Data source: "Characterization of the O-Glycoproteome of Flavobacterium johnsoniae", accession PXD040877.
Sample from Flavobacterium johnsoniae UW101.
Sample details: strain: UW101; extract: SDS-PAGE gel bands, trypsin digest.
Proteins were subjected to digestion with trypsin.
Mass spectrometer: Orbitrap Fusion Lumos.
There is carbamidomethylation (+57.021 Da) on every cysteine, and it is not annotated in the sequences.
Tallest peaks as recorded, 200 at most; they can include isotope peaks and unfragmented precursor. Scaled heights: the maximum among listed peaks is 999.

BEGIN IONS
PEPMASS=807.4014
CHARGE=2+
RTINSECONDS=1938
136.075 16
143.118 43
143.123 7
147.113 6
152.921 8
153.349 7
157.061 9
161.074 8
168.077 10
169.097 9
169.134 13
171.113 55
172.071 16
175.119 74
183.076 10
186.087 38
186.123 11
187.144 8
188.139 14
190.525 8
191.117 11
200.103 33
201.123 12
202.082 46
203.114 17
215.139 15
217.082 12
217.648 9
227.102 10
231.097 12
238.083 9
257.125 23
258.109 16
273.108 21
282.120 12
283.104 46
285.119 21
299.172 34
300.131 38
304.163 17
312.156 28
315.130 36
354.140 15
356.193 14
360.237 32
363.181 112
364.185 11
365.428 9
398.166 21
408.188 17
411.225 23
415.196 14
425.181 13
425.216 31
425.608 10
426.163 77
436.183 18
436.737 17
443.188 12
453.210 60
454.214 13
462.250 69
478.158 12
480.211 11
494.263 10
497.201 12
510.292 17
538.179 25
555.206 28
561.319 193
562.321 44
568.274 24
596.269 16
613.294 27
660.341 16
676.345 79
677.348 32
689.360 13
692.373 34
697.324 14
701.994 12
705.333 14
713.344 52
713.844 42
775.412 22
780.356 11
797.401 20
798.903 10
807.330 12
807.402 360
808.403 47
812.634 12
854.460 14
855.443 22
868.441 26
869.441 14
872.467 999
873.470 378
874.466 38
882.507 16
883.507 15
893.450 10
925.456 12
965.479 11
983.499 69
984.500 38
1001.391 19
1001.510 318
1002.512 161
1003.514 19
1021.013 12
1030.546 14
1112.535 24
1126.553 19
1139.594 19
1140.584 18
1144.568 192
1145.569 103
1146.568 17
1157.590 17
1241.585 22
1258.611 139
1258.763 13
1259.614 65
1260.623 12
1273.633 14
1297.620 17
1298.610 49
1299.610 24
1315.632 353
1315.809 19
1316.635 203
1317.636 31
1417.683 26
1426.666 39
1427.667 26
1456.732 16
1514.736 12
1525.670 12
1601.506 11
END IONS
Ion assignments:
- a2, 143.118
- b2, 171.113
- int(GN), 172.071
- y1, 175.119
- int(QG), 186.087
- int(AQ), 200.103
- int(EP), 227.102
- int(AQG), 257.125
- int(NE[Methyl]), 258.109
- int(E[Methyl]E), 273.108
- b3, 299.172
- int(QGN), 300.131
- int(PVD), 312.156
- int(GNE[Methyl]), 315.130
- b4, 356.193
- y3, 363.181
- y3 isotope, 364.185
- int(PVDV), 411.225
- y8 2+, 436.737
- int(QGNE[Methyl]), 443.188
- b5-NH3, 453.210
- b5-NH3 isotope, 454.214
- y4, 462.250
- int(PVDVV), 510.292
- y5, 561.319
- y5 isotope, 562.321
- b6-NH3, 596.269
- b6, 613.294
- y6, 676.345
- y6 isotope, 677.348
- y13-H2O 2+, 713.344
- y13-H2O 2+ isotope, 713.844
- y7, 775.412
- precursor 2+, 807.402
- y8-H2O, 854.460
- y8-NH3, 855.443
- y8, 872.467
- y8 isotope, 873.470
- y8 2nd isotope, 874.466
- y9-H2O, 983.499
- y9-H2O isotope, 984.500
- y9, 1001.510
- y9 isotope, 1002.512
- y9 2nd isotope, 1003.514
- y10-H2O, 1126.553
- y10, 1144.568
- y10 isotope, 1145.569
- y10 2nd isotope, 1146.568
- y11-NH3, 1241.585
- y11, 1258.611
- y11 isotope, 1259.614
- y11 2nd isotope, 1260.623
- y12-H2O, 1297.620
- y12-NH3, 1298.610
- y12-NH3 isotope, 1299.610
- y12, 1315.632
- y12 isotope, 1316.635
- y12 2nd isotope, 1317.636
- y13-NH3, 1426.666
- y13-NH3 isotope, 1427.667
- y14, 1514.736
Candidate peptides:
- VAQGNE[Methyl]EPVDVVGMR [90%]
Monoisotopic mass: 1612.7879 Da
Precursor mass error: +0.2 ppm
Share of listed intensity explained: 79%
Bond coverage: 13 of 14
Order taken from the database: G13-M14